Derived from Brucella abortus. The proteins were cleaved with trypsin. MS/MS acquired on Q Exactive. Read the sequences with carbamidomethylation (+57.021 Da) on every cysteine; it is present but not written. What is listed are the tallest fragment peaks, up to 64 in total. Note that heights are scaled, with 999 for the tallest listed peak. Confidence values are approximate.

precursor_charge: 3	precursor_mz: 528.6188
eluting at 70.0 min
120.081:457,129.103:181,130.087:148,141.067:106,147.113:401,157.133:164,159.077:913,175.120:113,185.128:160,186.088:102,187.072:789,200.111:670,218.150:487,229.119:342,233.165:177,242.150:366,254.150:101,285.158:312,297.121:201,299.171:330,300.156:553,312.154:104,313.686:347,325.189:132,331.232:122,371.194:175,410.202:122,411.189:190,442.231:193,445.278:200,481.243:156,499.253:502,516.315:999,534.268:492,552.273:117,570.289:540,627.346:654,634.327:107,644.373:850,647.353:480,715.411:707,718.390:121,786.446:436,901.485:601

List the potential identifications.
1. DALQAALDAAQANLAK (prob. 99%)

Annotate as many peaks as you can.
m/z 129.103: y1-H2O
m/z 130.087: y1-NH3
m/z 147.113: y1
m/z 157.133: int. AL-CO
m/z 159.077: a2
m/z 185.128: int. AL
m/z 186.088: int. AN
m/z 187.072: b2
m/z 218.150: y2
m/z 229.119: int. LD
m/z 242.150: int. LQ
m/z 299.171: int. ANL
m/z 300.156: b3
m/z 331.232: y3
m/z 371.194: int. AALD
m/z 410.202: b4-H2O
m/z 411.189: b4-NH3
m/z 442.231: y9-H2O²⁺
m/z 445.278: y4
m/z 481.243: b5-H2O
m/z 499.253: b5
m/z 516.315: y5
m/z 552.273: b6-H2O
m/z 570.289: b6
m/z 627.346: y6-NH3
m/z 644.373: y6
m/z 715.411: y7
m/z 786.446: y8

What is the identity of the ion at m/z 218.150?
The peak at m/z 218.150 belongs to y2, i.e. the last 2 residues (AK), charge 1+.

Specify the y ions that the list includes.
y1, y2, y3, y4, y5, y6, y7 and y8.

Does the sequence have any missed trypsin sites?
No, none.

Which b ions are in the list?
b2, b3, b5 and b6.